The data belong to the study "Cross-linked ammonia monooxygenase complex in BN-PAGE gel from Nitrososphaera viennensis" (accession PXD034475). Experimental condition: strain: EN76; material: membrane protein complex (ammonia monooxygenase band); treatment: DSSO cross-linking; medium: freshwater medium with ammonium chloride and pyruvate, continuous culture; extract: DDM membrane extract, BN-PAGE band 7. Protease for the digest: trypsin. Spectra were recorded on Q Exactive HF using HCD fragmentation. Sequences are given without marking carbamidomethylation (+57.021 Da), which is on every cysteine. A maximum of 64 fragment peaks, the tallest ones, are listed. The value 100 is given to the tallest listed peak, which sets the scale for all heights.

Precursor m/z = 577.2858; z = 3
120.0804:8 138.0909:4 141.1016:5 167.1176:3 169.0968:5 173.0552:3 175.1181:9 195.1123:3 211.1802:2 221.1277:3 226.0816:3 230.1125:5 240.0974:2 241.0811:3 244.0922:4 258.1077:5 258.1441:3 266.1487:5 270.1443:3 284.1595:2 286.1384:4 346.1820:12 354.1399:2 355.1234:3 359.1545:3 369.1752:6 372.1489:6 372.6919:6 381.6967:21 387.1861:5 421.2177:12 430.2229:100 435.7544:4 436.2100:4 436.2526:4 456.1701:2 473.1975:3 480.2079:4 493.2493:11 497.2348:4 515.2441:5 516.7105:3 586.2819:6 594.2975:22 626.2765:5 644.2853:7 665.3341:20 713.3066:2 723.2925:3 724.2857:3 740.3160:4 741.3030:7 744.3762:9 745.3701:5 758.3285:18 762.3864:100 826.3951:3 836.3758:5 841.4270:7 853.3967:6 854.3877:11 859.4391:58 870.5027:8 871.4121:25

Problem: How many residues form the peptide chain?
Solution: 16 residues.

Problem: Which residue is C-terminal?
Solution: R = arginine.

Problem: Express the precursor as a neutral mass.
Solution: Multiplying (m/z − 1.00728) by 3 gives a neutral mass of 1728.836 Da.

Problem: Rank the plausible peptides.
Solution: DGLTQENLPPATFGNR
Confidence: 99%

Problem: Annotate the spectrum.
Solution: 120.0804 (immonium F) | 141.1016 (int. PA-28) | 167.1176 (int. PP-28) | 169.0968 (int. PA) | 173.0552 (b2) | 175.1181 (y1) | 195.1123 (int. PP) | 226.0816 (int. EN-18) | 230.1125 (int. TQ) | 240.0974 (int. QE-18) | 244.0922 (int. EN) | 258.1077 (int. QE) | 258.1441 (a3) | 266.1487 (int. PPA) | 270.1443 (int. PAT) | 286.1384 (b3) | 346.1820 (y3) | 354.1399 (int. QEN-18) | 359.1545 (int. TQE) | 369.1752 (b4-18) | 372.1489 (int. QEN) | 372.6919 (y7-18(2+)) | 381.6967 (y7(2+)) | 387.1861 (b4) | 421.2177 (y8-18(2+)) | 430.2229 (y8(2+)) | 473.1975 (int. TQEN) | 493.2493 (y4) | 497.2348 (b5-18) | 515.2441 (b5) | 594.2975 (y5) | 626.2765 (b6-18) | 644.2853 (b6) | 665.3341 (y6) | 740.3160 (b7-18) | 741.3030 (b7-17) | 744.3762 (y7-18) | 758.3285 (b7) | 762.3864 (y7) | 841.4270 (y8-18) | 853.3967 (b8-18) | 854.3877 (b8-17) | 859.4391 (y8) | 871.4121 (b8)